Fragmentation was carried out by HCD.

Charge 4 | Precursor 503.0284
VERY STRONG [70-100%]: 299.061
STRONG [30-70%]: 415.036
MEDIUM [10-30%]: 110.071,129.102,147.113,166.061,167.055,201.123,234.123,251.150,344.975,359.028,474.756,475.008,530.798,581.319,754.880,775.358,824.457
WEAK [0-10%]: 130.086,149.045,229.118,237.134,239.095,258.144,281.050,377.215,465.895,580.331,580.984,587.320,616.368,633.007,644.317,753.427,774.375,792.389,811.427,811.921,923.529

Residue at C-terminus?
Residue: lysine (K).

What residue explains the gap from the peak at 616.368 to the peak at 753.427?
A gap of 137.059 fits histidine (H), residue mass 137.059.

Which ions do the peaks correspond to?
147.113 = y1 +K, 616.368 = y5, 753.427 = y6 +H, 377.215 = y6^2+, 824.457 = y7 +A, 923.529 = y8 +V, 530.798 = y9^2+ +H, 580.331 = y10^2+ +V, 474.756 = y16^4+, 251.150 = b2 +LH, 754.880 = b13^2+, 811.427 = b14^2+ +L, 129.102 = y1-H2O, 130.086 = y1-NH3, 258.144 = y2-NH3, 110.071 = H immonium, 475.008 = y16^4+ isotope, 811.921 = b14^2+ isotope

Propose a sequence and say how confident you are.
LHEDKNLVHVAHDLIQK
Estimated confidence: 99%